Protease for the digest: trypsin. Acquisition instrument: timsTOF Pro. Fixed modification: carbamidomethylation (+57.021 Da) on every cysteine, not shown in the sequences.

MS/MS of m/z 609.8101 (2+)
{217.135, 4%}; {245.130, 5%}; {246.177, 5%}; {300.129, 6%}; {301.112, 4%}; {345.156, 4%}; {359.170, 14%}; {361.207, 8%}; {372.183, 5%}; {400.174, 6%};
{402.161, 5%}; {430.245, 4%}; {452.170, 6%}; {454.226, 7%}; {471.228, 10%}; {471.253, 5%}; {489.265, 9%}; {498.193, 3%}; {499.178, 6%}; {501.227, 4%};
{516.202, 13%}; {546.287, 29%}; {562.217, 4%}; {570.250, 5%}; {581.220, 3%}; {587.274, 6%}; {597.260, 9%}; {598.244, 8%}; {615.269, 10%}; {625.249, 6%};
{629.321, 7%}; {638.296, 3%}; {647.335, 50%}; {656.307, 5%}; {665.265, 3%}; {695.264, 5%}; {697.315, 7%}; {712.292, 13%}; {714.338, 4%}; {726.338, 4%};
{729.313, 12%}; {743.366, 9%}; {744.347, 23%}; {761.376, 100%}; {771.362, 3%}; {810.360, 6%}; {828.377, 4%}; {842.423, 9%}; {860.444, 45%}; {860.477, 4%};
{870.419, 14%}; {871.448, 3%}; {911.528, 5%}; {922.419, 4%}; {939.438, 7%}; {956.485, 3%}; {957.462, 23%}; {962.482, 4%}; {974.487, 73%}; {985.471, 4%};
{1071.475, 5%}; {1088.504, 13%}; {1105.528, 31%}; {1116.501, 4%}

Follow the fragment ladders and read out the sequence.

The 2+ precursor at m/z 609.8101 corresponds to a neutral mass of 1217.606 Da.

The y ions, taken from the C-terminus, build up from water plus a proton (19.018):
y2 246.177: +227.159 = a gap (could be K + V, in either order)
y3 361.207: +115.030 = D
y4 489.265: +128.058 = Q
y5 546.287: +57.022 = G
y6 647.335: +101.048 = T
y7 761.376: +114.041 = N
y8 860.444: +99.068 = V
y9 974.487: +114.043 = N
y10 1105.528: +131.041 = M
Subtracting the last y ion from MH+: 113.08 = L/I

b series read N-terminus first; origin at a proton (1.007):
b2 245.130: +244.123 = a gap (could be F + P, or L/I + M, in either order)
b3 359.170: +114.040 = N

Result: LMNVNTGQD{227.159}, incomplete where a mass is shown. I and L are not distinguished.

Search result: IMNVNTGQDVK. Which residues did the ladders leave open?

The gap of 227.159 is VK, calculated 227.163.
Total: 1217.607 Da calculated, 1217.606 Da from the precursor.

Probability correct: 99%
Marked peaks: 246.177 [y2] | 361.207 [y3] | 489.265 [y4] | 546.287 [y5] | 647.335 [y6] | 761.376 [y7] | 860.444 [y8] | 974.487 [y9] | 1105.528 [y10] | 245.130 [b2] | 359.170 [b3] | 471.253 [y4-H2O] | 629.321 [y6-H2O] | 743.366 [y7-H2O] | 744.347 [y7-NH3] | 372.183 [y7-H2O++] | 956.485 [y9-H2O] | 957.462 [y9-NH3] | 1088.504 [y10-NH3] | 656.307 [b6-NH3] | 217.135 [a2] | 301.112 [internal-GQD] | 345.156 [internal-MNV] | 402.161 [internal-TGQD]